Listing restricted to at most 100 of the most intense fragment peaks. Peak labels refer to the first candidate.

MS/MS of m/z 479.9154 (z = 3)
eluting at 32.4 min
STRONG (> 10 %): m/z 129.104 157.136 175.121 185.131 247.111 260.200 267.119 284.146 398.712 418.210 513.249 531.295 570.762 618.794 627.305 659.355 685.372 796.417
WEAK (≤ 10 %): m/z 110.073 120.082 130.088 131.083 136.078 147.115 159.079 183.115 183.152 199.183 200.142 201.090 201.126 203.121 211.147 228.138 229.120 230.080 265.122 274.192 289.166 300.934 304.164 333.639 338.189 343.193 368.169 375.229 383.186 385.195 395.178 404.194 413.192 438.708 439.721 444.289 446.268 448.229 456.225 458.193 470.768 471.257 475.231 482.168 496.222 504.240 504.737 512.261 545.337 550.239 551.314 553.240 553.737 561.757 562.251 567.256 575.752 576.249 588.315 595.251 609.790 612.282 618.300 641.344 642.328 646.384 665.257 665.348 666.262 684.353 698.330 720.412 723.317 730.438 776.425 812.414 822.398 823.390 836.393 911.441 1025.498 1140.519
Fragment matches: 175.12 -> y1 +R; 304.16 -> y2 +E; 418.21 -> y3 +N; 531.30 -> y4 +I; 659.36 -> y5 +Q; 796.42 -> y6 +H; 398.71 -> y6(2+); 911.44 -> y7 +D; 456.23 -> y7(2+); 1025.50 -> y8 +N; 513.25 -> y8(2+); 1140.52 -> y9 +D; 570.76 -> y9(2+); 627.31 -> y10(2+) +L; 185.13 -> b2 +AI; 641.34 -> y5-H2O; 642.33 -> y5-NH3; 504.24 -> y8-H2O(2+); 504.74 -> y8-NH3(2+); 561.76 -> y9-H2O(2+); 562.25 -> y9-NH3(2+); 618.30 -> y10-H2O(2+); 618.79 -> y10-NH3(2+); 157.14 -> a2; 200.14 -> internal IN-CO; 201.13 -> internal LD-CO; 228.14 -> internal IN; 229.12 -> internal LD; 230.08 -> internal DN; 458.19 -> internal LDND; 482.17 -> internal DNDH; 110.07 -> immonium H
Peptide candidates:
- AILDNDHQINER (0.99)
Calculated mass: 1436.7008 Da; Mass error: +16.4 ppm; Neutral mass: 1436.724 Da

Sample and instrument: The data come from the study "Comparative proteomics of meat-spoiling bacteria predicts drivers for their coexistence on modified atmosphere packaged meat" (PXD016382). Conditions of this sample: material: bacterial cells; medium: meat simulation medium; time: exponential growth phase. Digested with trypsin. Peptides were fragmented with HCD and the spectra were recorded on Q Exactive HF-X.